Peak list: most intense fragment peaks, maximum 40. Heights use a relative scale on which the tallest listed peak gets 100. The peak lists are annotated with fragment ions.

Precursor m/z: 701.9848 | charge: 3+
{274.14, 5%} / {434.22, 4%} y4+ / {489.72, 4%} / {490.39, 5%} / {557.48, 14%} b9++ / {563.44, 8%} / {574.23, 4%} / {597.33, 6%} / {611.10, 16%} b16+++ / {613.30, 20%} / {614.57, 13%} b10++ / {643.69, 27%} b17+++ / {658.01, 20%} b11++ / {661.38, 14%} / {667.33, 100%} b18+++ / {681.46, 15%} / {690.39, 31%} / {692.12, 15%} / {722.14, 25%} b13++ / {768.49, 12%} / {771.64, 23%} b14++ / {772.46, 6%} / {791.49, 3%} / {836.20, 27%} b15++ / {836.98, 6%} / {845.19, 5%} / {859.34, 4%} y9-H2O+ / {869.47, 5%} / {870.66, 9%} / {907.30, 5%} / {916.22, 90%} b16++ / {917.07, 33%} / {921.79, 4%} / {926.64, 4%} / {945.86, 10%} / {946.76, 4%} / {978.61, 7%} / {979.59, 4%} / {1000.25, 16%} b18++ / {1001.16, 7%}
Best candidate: (+57.02)-HPHDIIDDINSGAVEC(+57.02)PAS (prob. 0.15) or H(+57.02)PHDIIDDINSGAVEC(+57.02)PAS (prob. 0.05) or HPH(+57.02)DIIDDINSGAVEC(+57.02)PAS (prob. 0.05)
The doubt is over which residue is modified.
Measured neutral mass: 2102.933 Da

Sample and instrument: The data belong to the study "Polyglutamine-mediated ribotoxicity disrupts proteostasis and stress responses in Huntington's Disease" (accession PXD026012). The study covers Homo sapiens and Mus musculus. The sample: method: CID, ion trap MS/MS peak list (MaxQuant). Digestion enzyme: trypsin. MS2 resolution: low (0.5 m/z tolerance).